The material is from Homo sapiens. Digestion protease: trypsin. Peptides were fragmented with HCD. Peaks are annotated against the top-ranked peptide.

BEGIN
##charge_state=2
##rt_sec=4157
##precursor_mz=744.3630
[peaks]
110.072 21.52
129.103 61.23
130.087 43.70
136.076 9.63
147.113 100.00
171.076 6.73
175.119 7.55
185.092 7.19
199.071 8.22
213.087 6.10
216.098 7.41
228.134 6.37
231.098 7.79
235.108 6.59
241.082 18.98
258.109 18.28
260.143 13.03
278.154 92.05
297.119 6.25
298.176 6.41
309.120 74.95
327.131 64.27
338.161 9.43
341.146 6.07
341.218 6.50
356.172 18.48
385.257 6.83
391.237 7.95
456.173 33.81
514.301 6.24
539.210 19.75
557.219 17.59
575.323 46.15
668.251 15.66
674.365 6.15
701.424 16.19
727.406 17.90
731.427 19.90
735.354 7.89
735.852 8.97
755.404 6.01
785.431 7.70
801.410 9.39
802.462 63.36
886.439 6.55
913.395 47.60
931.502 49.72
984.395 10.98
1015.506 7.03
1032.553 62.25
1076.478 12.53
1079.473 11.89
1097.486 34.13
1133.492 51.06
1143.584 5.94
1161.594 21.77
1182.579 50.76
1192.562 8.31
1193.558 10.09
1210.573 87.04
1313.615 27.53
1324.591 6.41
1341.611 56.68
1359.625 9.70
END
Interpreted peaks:
ion	m/z
y1	147.113
y2	278.154
y3	391.237
y5	575.323
y6	731.427
y7	802.462
y8	931.502
y9	1032.553
y10	1161.594
b2	199.071
b3	327.131
b4	456.173
b5	557.219
b8	913.395
b10	1097.486
b11	1210.573
b12	1341.611
y1-H2O	129.103
y1-NH3	130.087
y2-H2O	260.143
y7-NH3	785.431
y10-H2O	1143.584
b3-H2O	309.120
b5-H2O	539.210
b6-H2O	668.251
b10-H2O	1079.473
b11-H2O	1192.562
b12-NH3	1324.591
a2	171.076
a11	1182.579
a12	1313.615
prec-H2O++	735.354
prec-NH3++	735.852
internal PS	185.092
internal ET-H2O	213.087
internal SQ	216.098
internal ET	231.098
internal QE	258.109
internal PSI	298.176
b11-H2O isotope	1193.558
Peptide matches:
#1 [-17.0265]-QSQETEARPSIMK [99%]
Monoisotopic mass: 1486.7086 Da; Mass error: +1.9 ppm; Explained intensity: 81%; Source protein: Zinc finger protein 638 (ZNF638, Q14966); Position in protein: 1489-1501; Taxon: Homo sapiens; Precursor neutral mass: 1486.711 Da